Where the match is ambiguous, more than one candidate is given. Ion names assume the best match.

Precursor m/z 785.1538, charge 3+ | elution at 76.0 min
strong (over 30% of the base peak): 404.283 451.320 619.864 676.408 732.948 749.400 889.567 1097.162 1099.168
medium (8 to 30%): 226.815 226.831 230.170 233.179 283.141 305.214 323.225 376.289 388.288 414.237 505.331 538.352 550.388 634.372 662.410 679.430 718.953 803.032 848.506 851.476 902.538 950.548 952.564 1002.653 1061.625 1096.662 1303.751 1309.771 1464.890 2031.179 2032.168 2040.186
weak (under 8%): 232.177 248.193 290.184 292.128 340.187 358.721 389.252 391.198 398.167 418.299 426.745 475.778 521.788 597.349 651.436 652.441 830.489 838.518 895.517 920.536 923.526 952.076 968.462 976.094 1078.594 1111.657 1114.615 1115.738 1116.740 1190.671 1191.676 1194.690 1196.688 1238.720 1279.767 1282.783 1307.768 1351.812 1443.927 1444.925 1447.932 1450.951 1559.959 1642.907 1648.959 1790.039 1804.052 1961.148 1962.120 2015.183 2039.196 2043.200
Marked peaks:
y1 +K[TMTpro]	451.320
y2 +V	550.388
y3 +E	679.430
y5 +PL	889.567
y6 +L	1002.653
y7 +I	1115.738
y9 2+ +GK[TMTpro]	803.032
b1 +[TMTpro]-V	404.283
b2 +T	505.331
b3 +E	634.372
b4 +D	749.400
b6 +GK[TMTpro]	1238.720
b6 2+	619.864
b7 +I	1351.812
b7 2+	676.408
b8 +L	1464.890
b8 2+	732.948
b11 2+ +PLE	902.538
b12 2+ +V	952.076
y3-NH3	662.410
a1	376.289
PLE internal	340.187
whole tag	305.214
y7 isotope	1116.740
Match: [TMTpro]-VTEDGK[TMTpro]ILPLEVK[TMTpro], confident
Mods: a TMTpro tag on the N-terminus, a TMTpro tag on K6 and a TMTpro tag on K13; Calculated mass: 2352.4450 Da; Mass error: -2.3 ppm; Bond coverage: 10 of 12; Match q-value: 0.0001; From protein: Co-chaperonin GroES (groES, Q6MRI2); Protein positions: 53-65; Precursor neutral mass: 2352.440 Da

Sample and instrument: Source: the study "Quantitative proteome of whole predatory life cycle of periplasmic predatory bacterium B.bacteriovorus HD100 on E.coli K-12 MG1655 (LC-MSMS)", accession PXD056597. The origin of the sample is Bdellovibrio bacteriovorus HD100. Conditions of this sample: strain: HD100 and K-12 MG1655; material: cell pellet; genotype: wild type; medium: Ca/HEPES buffer. Enzymatic digestion was performed using trypsin. The mass spectrometer used for acquisition was Orbitrap Fusion Lumos.